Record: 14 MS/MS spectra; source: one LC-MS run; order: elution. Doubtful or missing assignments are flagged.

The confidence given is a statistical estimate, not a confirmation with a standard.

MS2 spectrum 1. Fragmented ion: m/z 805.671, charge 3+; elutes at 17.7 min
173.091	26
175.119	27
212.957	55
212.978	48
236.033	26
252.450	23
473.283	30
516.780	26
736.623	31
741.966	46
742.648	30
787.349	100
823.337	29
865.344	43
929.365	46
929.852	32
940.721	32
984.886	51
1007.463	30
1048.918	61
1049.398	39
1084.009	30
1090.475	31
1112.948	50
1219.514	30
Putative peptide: TAQQQEDQEHEEEEDDQAVR isolated at M+1 0.85
Molecular formula: C94H144N30O45; Explained intensity: 36%; Taxon: Bos taurus
Matched peaks: [(1048.918, "y17-NH3++"), (984.886, "y16-NH3++"), (1112.948, "y18-NH3++"), (929.365, "y15++"), (1090.475, "y9"), (473.283, "y4"), (1219.514, "y10"), (175.119, "y1"), (173.091, "b2")]

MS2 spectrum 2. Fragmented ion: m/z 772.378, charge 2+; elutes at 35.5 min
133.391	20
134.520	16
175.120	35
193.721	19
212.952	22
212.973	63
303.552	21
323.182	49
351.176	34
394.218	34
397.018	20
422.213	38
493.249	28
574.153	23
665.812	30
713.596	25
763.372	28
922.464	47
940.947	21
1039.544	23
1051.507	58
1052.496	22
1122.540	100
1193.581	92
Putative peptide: VGGHAAEYGAEALE(me)R 0.20; or VGGHAAEYGAE(me)ALER 0.20
Same sequence; the site is what is uncertain.
Matched peaks for the first candidate: [(1122.540, "y10"), (1193.581, "y11"), (1051.507, "y9"), (323.182, "a4"), (922.464, "y8"), (422.213, "b5"), (175.120, "y1"), (351.176, "b4"), (394.218, "a5"), (665.812, "y12++"), (763.372, "p-H2O++"), (493.249, "b6")]

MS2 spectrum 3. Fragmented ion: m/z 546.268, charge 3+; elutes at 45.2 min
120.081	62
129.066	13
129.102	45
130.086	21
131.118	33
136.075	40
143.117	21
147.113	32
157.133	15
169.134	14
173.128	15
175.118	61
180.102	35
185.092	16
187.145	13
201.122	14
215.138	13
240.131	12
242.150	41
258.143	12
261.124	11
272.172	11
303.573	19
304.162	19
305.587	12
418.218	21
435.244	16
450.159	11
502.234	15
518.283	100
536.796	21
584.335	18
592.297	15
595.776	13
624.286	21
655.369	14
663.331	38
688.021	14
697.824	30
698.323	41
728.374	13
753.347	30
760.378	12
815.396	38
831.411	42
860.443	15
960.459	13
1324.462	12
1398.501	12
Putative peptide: IQFGNNFSHSDTLR isolated at M+1 0.90
Molecular formula: C71H106N22O23; Explained intensity: 30%; Taxon: Bos taurus
Matched peaks: [(120.081, "imm F"), (175.118, "y1"), (242.150, "b2"), (698.323, "y12++ M+1"), (815.396, "y7"), (697.824, "y12++"), (753.347, "y13-NH3++"), (624.286, "b11++"), (728.374, "y6"), (595.776, "y10++")]

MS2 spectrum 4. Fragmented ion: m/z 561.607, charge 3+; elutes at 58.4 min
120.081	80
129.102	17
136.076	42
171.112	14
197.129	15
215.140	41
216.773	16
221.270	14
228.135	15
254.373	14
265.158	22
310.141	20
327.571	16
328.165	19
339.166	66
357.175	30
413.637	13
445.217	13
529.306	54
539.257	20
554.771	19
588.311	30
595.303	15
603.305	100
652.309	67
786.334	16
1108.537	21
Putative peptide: MPTFPPDYGFPERK isolated at M+1 0.90
Molecular formula: C79H112N18O21S; Explained intensity: 46%; Taxon: Bos taurus
Matched peaks: [(603.305, "y10++"), (120.081, "imm F"), (529.306, "y4"), (136.076, "imm Y"), (265.158, "y4++"), (1108.537, "y9"), (310.141, "internal-PPD"), (554.771, "y9++"), (129.102, "y1-H2O")]

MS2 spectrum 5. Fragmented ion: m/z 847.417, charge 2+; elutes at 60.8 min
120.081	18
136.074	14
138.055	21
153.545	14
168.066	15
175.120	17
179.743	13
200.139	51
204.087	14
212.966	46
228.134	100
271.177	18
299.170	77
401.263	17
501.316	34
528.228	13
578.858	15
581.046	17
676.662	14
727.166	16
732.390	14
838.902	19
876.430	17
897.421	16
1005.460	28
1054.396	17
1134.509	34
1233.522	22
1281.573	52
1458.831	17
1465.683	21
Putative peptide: NLALFEEEMDTRPK isolated at M+1 0.99
Molecular formula: C73H117N19O25S; Explained intensity: 56%; Taxon: Bos taurus
Matched peaks: [(228.134, "b2"), (299.170, "b3"), (1281.573, "y10"), (200.139, "a2"), (501.316, "y4"), (1134.509, "y9"), (1005.460, "y8"), (1465.683, "y12"), (271.177, "a3"), (120.081, "imm F"), (876.430, "y7")]

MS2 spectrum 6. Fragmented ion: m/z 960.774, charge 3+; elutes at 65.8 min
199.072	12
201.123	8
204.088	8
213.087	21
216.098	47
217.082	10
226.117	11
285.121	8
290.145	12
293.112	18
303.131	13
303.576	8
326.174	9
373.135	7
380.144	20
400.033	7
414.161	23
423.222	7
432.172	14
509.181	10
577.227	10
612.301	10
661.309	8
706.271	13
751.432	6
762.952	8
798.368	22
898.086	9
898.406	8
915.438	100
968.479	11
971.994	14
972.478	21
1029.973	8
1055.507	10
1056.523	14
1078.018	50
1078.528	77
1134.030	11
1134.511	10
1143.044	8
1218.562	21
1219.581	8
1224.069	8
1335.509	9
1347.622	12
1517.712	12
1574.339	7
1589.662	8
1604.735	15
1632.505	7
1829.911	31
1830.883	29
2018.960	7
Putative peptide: SQSEYEPDIPQSGLEYSGIHELEDR isolated at M+2 0.99
Molecular formula: C123H184N32O48; Explained intensity: 71%; Taxon: Bos taurus
Matched peaks: [(915.438, "y16++"), (1078.528, "y19++ M+1"), (1078.018, "y19++"), (216.098, "b2"), (414.161, "b4-H2O"), (798.368, "y6"), (213.087, "internal-PD"), (1218.562, "y10"), (380.144, "internal-SEY"), (293.112, "internal-EY"), (1604.735, "y14"), (971.994, "y17++"), (432.172, "b4"), (706.271, "b6-H2O"), (303.131, "b3"), (1347.622, "y11"), (1517.712, "y13"), (199.072, "b2-NH3"), (290.145, "y2"), (226.117, "internal-PQ"), (968.479, "y8"), (1134.030, "y20-NH3++"), (217.082, "internal-SE"), (1055.507, "y9"), (612.301, "internal-PQSGLE"), (577.227, "b5-H2O"), (661.309, "y5"), (1224.069, "y21++"), (285.121, "b3-H2O"), (423.222, "internal-PDIP")]

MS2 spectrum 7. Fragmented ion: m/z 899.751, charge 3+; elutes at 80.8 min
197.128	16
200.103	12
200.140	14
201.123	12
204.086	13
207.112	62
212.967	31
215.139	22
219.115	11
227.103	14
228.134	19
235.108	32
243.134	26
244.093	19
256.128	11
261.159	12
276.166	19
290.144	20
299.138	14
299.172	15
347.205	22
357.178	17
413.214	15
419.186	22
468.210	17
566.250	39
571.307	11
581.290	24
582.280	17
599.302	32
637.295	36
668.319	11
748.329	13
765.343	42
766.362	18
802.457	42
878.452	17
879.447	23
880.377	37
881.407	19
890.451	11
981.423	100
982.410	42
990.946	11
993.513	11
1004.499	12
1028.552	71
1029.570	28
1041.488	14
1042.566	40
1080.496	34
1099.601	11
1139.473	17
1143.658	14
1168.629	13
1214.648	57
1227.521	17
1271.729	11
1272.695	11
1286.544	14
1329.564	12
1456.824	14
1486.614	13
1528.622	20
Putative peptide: ELENLIANLGTGDEM(ox)VTDQAFEDR isolated at M+1 0.98
Molecular formula: C112H178N30O45S; Explained intensity: 41%; Taxon: Bos taurus
Matched peaks: [(981.423, "y8"), (765.343, "y6"), (566.250, "y4"), (880.377, "y7"), (637.295, "y5"), (1080.496, "y9"), (599.302, "b5"), (243.134, "b2"), (581.290, "b5-H2O"), (879.447, "b8-H2O"), (215.139, "a2"), (419.186, "y3"), (290.144, "y2"), (1528.622, "y13"), (468.210, "b4-H2O"), (357.178, "internal-LEN"), (582.280, "b5-NH3"), (1227.521, "y10"), (299.172, "internal-IAN"), (1168.629, "b11"), (748.329, "y6-NH3"), (571.307, "a5"), (993.513, "b9-NH3")]

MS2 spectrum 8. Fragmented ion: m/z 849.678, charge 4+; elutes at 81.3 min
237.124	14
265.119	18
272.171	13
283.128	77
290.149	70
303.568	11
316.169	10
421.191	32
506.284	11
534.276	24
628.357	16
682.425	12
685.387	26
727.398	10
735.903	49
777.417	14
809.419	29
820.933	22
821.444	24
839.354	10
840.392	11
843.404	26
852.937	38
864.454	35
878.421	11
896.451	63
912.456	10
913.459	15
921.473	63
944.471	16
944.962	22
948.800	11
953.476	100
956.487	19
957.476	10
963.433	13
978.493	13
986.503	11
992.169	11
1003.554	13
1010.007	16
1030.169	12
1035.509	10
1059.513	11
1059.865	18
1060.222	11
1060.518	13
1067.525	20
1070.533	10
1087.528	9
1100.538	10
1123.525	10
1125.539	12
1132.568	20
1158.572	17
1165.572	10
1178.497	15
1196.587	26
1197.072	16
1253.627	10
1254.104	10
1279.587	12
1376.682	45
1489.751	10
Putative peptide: AFAMIIDKLEEDINSSM(ox)TNSTAASRPPVTLR isolated at M+1 0.90
Molecular formula: C144H240N40O50S2; Explained intensity: 59%; Taxon: Bos taurus
Matched peaks: [(953.476, "y18++"), (290.149, "b3"), (896.451, "y17++"), (921.473, "y18-CH4SO++"), (735.903, "y14++"), (1376.682, "b12"), (852.937, "y16++"), (864.454, "y17-CH4SO++"), (421.191, "b4"), (809.419, "y15++"), (1196.587, "y22++"), (685.387, "y13++"), (534.276, "b5"), (820.933, "y16-CH4SO++"), (944.962, "y18-NH3++"), (1067.525, "y20++"), (944.471, "y18-H2O++"), (1010.007, "y19++"), (628.357, "y12++"), (777.417, "y15-CH4SO++"), (1003.554, "b9"), (682.425, "y6"), (992.169, "y27+++"), (1123.525, "y21-NH3++"), (727.398, "y14-NH3++"), (1489.751, "b13"), (316.169, "internal-AMI")]

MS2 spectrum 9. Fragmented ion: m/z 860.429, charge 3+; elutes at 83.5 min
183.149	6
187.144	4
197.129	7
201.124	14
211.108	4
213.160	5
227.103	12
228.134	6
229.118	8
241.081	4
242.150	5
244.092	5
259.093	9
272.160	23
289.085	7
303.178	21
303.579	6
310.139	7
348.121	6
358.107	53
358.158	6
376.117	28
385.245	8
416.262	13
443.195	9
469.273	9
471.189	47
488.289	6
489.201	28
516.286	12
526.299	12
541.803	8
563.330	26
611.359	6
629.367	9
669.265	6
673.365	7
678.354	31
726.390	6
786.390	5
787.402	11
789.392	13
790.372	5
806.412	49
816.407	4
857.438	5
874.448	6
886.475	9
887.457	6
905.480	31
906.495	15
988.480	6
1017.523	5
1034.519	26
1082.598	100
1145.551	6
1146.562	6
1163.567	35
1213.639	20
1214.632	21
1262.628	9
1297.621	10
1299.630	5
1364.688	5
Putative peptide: TGILMLNMGGPETVEEVQDFLQR isolated at M+2 0.99
Molecular formula: C111H181N29O37S2; Explained intensity: 50%; Taxon: Bos taurus
Matched peaks: [(806.412, "y6"), (1163.567, "y9"), (678.354, "y5"), (905.480, "y7"), (563.330, "y4"), (1034.519, "y8"), (272.160, "b3"), (303.178, "y2"), (201.124, "internal-TV"), (416.262, "y3"), (789.392, "y6-NH3"), (516.286, "b5"), (227.103, "internal-PE"), (1297.621, "b13-H2O"), (1262.628, "y10"), (629.367, "b6"), (259.093, "internal-EE"), (229.118, "internal-VE"), (385.245, "b4"), (488.289, "a5"), (358.158, "internal-VEE"), (874.448, "b8"), (1146.562, "y9-NH3"), (611.359, "b6-H2O"), (988.480, "b10"), (228.134, "internal-LN"), (1145.551, "y9-H2O"), (726.390, "b7-NH3"), (887.457, "y7-H2O"), (786.390, "y13-H2O++"), (242.150, "internal-LQ"), (244.092, "internal-QD"), (857.438, "b8-NH3"), (211.108, "internal-VE-H2O"), (241.081, "internal-EE-H2O")]

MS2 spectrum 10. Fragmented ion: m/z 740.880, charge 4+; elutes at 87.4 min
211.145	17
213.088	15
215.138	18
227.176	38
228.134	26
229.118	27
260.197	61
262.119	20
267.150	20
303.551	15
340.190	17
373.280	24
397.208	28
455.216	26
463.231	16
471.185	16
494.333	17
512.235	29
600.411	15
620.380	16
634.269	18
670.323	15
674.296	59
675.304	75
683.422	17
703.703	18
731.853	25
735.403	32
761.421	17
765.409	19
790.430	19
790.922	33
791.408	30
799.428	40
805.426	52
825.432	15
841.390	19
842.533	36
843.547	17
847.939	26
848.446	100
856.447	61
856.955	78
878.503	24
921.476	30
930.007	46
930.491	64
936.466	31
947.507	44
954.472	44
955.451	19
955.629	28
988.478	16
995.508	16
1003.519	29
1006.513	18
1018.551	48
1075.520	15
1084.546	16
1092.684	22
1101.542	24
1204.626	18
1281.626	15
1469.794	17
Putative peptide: IIGPLEDSEFFNQDDFHLLENIILK isolated at M+1 0.60; or IIGPLEDSEFFN(deam)QDDFHLLENIILK 0.40
A deamidated peptide is hard to tell from a heavier isotope of the unmodified one.
Taxon: Bos taurus
Matched peaks for the first candidate: [(848.446, "y14-NH3++ M+1"), (856.955, "y14++ M+1"), (856.447, "y14++"), (260.197, "y2"), (954.472, "b9"), (799.428, "y13++"), (227.176, "b2"), (842.533, "y7"), (790.922, "y13-NH3++"), (735.403, "y12++"), (936.466, "b9-H2O"), (921.476, "y15-NH3++"), (1003.519, "y16++"), (397.208, "internal-GPLE"), (955.629, "y8"), (455.216, "internal-PLED"), (847.939, "y14-NH3++"), (1101.542, "b10"), (373.280, "y3"), (1092.684, "y9"), (790.430, "y13-H2O++"), (1469.794, "y12"), (494.333, "b5"), (620.380, "y10++"), (600.411, "y5"), (825.432, "b8"), (1281.626, "y21-NH3++")]

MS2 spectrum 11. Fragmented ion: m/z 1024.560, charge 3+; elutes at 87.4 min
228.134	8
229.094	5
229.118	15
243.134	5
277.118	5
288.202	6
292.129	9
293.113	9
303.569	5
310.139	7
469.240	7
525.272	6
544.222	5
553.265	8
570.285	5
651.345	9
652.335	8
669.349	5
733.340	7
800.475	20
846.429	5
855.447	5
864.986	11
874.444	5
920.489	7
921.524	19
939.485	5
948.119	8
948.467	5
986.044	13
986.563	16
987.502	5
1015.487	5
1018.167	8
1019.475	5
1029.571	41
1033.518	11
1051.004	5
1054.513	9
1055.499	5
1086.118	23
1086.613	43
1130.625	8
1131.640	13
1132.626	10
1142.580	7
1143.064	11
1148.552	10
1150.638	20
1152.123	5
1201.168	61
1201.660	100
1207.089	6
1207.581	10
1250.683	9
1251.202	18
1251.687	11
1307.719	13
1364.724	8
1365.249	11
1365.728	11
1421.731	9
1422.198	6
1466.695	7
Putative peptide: EVLNNVTELSEIEPNVFLRPFLEVIR isolated at M+2 0.99
Molecular formula: C140H225N35O42; Explained intensity: 56%; Taxon: Bos taurus
Matched peaks: [(1201.660, "y20++ M+1"), (1201.168, "y20++"), (1086.613, "y18++ M+1"), (1029.571, "y17++"), (1086.118, "y18++"), (800.475, "y13++"), (1150.638, "y19++"), (921.524, "y15++"), (229.118, "b2"), (1307.719, "y22++"), (986.044, "y16++"), (864.986, "y14++"), (651.345, "b6-H2O"), (1250.683, "y21++"), (553.265, "b5-NH3"), (1364.724, "y23++"), (652.335, "b6-NH3"), (288.202, "y2"), (570.285, "b5"), (669.349, "b6")]

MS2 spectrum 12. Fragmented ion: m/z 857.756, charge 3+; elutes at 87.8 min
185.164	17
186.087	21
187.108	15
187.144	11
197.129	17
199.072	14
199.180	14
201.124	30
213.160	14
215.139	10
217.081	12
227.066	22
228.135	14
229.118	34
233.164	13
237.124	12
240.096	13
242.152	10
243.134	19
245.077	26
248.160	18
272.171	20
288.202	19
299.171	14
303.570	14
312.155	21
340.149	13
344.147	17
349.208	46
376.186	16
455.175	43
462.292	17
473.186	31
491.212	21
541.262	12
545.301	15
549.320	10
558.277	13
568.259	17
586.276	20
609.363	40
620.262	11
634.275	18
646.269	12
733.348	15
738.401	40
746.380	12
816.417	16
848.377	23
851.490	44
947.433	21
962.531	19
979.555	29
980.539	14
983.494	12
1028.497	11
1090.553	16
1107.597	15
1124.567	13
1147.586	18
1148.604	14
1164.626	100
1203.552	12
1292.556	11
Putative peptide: EDIDLFDVEDTIGQQLEFLTTK isolated at M+2 0.99
Molecular formula: C114H177N25O42; Explained intensity: 71%; Taxon: Bos taurus
Matched peaks: [(1164.626, "y10"), (349.208, "y3"), (851.490, "y7"), (455.175, "b4-H2O"), (738.401, "y6"), (609.363, "y5"), (229.118, "internal-DI"), (473.186, "b4"), (201.124, "internal-DI-CO"), (979.555, "y8"), (245.077, "b2"), (848.377, "b7"), (227.066, "b2-H2O"), (186.087, "internal-GQ"), (491.212, "internal-DLFD"), (947.433, "b8"), (586.276, "b5"), (243.134, "internal-LE"), (962.531, "y8-NH3"), (248.160, "y2"), (1147.586, "y10-NH3"), (462.292, "y4"), (568.259, "b5-H2O"), (344.147, "internal-DID"), (197.129, "internal-TI-H2O"), (376.186, "internal-DLF"), (733.348, "b6"), (1107.597, "y9"), (545.301, "y9-H2O++"), (299.171, "internal-IGQ"), (340.149, "b3-H2O"), (558.277, "a5"), (217.081, "a2"), (983.494, "y17-H2O++"), (187.144, "internal-TI-CO"), (1292.556, "b11"), (215.139, "internal-TI"), (242.152, "internal-QL")]

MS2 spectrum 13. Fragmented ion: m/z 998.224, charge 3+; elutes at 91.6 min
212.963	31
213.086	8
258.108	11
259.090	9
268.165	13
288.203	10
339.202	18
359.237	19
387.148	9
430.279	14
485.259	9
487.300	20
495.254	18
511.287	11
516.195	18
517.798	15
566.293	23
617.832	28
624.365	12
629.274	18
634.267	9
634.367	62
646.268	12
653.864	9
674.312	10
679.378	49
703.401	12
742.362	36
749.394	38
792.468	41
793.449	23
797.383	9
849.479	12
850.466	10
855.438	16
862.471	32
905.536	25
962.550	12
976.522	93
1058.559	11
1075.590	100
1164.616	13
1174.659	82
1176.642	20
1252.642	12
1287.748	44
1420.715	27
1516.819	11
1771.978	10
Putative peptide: AVPAPSAAALLLEEAADLLVVNLDFGAALR isolated at M+2 0.99
Molecular formula: C136H224N34O41; Explained intensity: 55%; Taxon: Bos taurus
Matched peaks: [(1075.590, "y10"), (976.522, "y9"), (1174.659, "y11"), (634.367, "y6"), (1287.748, "y12"), (749.394, "y7"), (862.471, "y8"), (487.300, "y5"), (359.237, "y3"), (339.202, "b4"), (495.254, "internal-PAPSAA"), (430.279, "y4"), (268.165, "b3"), (849.479, "b10"), (258.108, "internal-AAD"), (1058.559, "y10-NH3"), (511.287, "internal-PSAAAL"), (288.203, "y2"), (259.090, "internal-EE"), (387.148, "internal-EAAD"), (485.259, "internal-LLEE")]

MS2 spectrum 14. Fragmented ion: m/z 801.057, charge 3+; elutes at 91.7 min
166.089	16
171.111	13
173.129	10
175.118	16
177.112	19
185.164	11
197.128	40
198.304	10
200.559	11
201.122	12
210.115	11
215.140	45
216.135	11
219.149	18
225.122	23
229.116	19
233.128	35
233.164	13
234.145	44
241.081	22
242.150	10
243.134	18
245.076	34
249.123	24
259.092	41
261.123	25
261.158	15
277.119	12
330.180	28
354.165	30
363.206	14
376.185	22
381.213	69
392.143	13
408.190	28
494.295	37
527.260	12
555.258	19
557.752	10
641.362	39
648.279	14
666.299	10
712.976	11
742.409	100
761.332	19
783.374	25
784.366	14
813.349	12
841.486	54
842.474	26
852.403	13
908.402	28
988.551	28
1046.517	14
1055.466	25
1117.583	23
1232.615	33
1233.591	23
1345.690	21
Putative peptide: EIEEPYFFLDEFVTFLFSK isolated at M+1 0.99
Molecular formula: C119H162N20O33; Explained intensity: 74%; Taxon: Bos taurus
Matched peaks: [(742.409, "y6"), (381.213, "y3"), (841.486, "y7"), (215.140, "a2"), (234.145, "y2"), (259.092, "internal-EE"), (641.362, "y5"), (494.295, "y4"), (233.128, "internal-PY-CO"), (245.076, "internal-DE"), (1232.615, "y10"), (354.165, "b3-H2O"), (408.190, "internal-PYF"), (908.402, "b7"), (988.551, "y8"), (1055.466, "b8"), (261.123, "internal-PY"), (783.374, "internal-PYFFLD"), (249.123, "internal-TF"), (1117.583, "y9"), (225.122, "b2-H2O"), (241.081, "internal-EE-H2O"), (376.185, "internal-FLD"), (1345.690, "y11"), (229.116, "internal-LD"), (555.258, "internal-PYFF"), (761.332, "b6"), (243.134, "b2"), (261.158, "internal-FL"), (363.206, "y3-H2O"), (233.164, "internal-FL-CO"), (392.143, "internal-DEF"), (201.122, "internal-VT"), (277.119, "internal-EF"), (216.135, "y2-H2O"), (173.129, "internal-VT-CO")]

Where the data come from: The sample is from Bos taurus. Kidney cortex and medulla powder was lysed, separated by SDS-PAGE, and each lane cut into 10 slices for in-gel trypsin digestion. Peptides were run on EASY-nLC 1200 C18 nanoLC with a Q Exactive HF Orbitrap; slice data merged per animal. The sample: strain: German Holstein; material: kidney cortex and medulla; medium: total mixed ration, 15% crude protein. The proteins had been digested by trypsin. Measured on Q Exactive HF.